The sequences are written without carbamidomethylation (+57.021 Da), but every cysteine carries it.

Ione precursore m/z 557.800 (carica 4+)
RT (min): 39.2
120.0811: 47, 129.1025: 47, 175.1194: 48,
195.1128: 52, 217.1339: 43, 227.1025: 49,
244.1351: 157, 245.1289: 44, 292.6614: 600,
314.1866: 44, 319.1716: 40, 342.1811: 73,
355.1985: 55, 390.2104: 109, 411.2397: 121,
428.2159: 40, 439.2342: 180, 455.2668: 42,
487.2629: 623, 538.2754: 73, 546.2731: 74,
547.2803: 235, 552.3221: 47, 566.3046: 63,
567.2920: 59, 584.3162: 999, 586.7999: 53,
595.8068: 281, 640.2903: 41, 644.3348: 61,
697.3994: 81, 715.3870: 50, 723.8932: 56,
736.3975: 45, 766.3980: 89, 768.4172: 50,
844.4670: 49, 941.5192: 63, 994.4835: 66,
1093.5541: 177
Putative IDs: {"VPEKPASGPTEPPPFLPPAGSR": "secure"}
Modifications: none
Theoretical neutral mass: 2227.1637 Da
Explained intensity: 86%
Backbone bonds with an ion: 11 of 21
Protein: Protein phosphatase Slingshot homolog 1 (SSH1, Q8WYL5)
Residues whose order the peaks leave open: V1-S7, G8-E11, G20-S21
Marked peaks:
584.3162,y6
487.2629,y5
292.6614,y6 2+
595.8068,b12 2+
547.2803,b11 2+
439.2342,int. PPPF
1093.5541,b11
244.1351,y5 2+
390.2104,y4
697.3994,y7
342.1811,int. PPF
538.2754,b11-H2O 2+
941.5192,y9
566.3046,y6-H2O
644.3348,b13 2+
567.2920,y6-NH3
355.1985,b7 2+
586.7999,b12-H2O 2+
195.1128,int. PP
844.4670,y8
227.1025,int. PE
175.1194,y1
120.0811,imm F
552.3221,int. PPPFL
245.1289,int. PF
217.1339,int. PF-CO
455.2668,int. PPFL
319.1716,y3

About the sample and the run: Species of origin: Homo sapiens. Enzyme used for proteolysis: trypsin. The spectra were recorded with HCD fragmentation.